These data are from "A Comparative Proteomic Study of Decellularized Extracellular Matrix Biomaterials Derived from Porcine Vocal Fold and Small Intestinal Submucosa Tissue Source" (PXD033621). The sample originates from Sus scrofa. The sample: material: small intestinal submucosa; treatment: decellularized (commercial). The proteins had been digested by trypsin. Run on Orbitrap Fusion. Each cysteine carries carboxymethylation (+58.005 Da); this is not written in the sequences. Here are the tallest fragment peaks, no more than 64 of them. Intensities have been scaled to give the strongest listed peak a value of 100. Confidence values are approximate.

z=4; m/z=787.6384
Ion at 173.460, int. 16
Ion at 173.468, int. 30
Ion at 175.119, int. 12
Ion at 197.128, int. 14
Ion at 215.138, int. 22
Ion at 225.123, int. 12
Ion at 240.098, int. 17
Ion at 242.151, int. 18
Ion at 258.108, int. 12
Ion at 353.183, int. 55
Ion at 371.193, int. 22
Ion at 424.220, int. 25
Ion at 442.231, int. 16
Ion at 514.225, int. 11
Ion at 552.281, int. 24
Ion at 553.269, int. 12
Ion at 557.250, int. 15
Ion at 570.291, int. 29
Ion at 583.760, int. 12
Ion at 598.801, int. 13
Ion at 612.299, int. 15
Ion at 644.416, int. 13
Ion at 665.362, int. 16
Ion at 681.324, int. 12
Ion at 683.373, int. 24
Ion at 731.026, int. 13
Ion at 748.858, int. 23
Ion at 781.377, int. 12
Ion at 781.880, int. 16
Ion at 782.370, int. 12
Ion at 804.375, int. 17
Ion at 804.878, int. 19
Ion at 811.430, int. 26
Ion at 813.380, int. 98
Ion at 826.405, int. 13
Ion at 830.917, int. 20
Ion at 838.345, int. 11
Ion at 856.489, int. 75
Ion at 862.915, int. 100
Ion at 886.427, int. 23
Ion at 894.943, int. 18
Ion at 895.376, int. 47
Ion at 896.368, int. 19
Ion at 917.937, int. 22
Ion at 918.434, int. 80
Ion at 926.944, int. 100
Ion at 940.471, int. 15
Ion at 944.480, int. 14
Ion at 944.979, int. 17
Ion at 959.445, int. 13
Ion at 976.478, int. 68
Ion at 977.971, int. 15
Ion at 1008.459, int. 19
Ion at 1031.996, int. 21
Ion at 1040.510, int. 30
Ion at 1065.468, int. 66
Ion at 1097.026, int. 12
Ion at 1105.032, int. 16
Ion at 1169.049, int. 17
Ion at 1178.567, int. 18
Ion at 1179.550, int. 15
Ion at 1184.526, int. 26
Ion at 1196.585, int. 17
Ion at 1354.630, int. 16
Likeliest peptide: ELQAQLQEQQVQVEM[Oxidation]DM[Dioxidation]SKPDLTAALR (prob. 85%)
Molecular formula: C130H219N37O49S2; Explained intensity: 71%; Cleavages seen: 15 of 26; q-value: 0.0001; Precursor neutral mass: 3146.524 Da; Order not fixed by the main ion series: E1-Q3, M15-K19, P20-D21, L22-L26
Matched peaks:
m/z 175.12: y1
m/z 644.42: y6
m/z 856.49: y8
m/z 748.86: y13++
m/z 813.38: y14++
m/z 862.92: y15++
m/z 926.94: y16++
m/z 976.48: y17++
m/z 1040.51: y18++
m/z 1169.05: y20++
m/z 371.19: b3
m/z 442.23: b4
m/z 570.29: b5
m/z 683.37: b6
m/z 811.43: b7
m/z 940.47: b8
m/z 1196.59: b10
m/z 781.38: y14-CH4SO++
m/z 804.38: y14-H2O++
m/z 830.92: y15-CH4SO++
m/z 894.94: y16-CH4SO++
m/z 917.94: y16-H2O++
m/z 918.43: y16-NH3++
m/z 944.48: y17-CH4SO++
m/z 1032.00: y18-NH3++
m/z 225.12: b2-H2O
m/z 353.18: b3-H2O
m/z 424.22: b4-H2O
m/z 552.28: b5-H2O
m/z 553.27: b5-NH3
m/z 665.36: b6-H2O
m/z 215.14: a2
m/z 240.10: internal-QE-H2O
m/z 242.15: internal-LQ
m/z 258.11: internal-QE
m/z 514.23: internal-QEQQ
m/z 781.88: y14-CH4SO++ isotope
m/z 804.88: y14-H2O++ isotope
m/z 944.98: y17-CH4SO++ isotope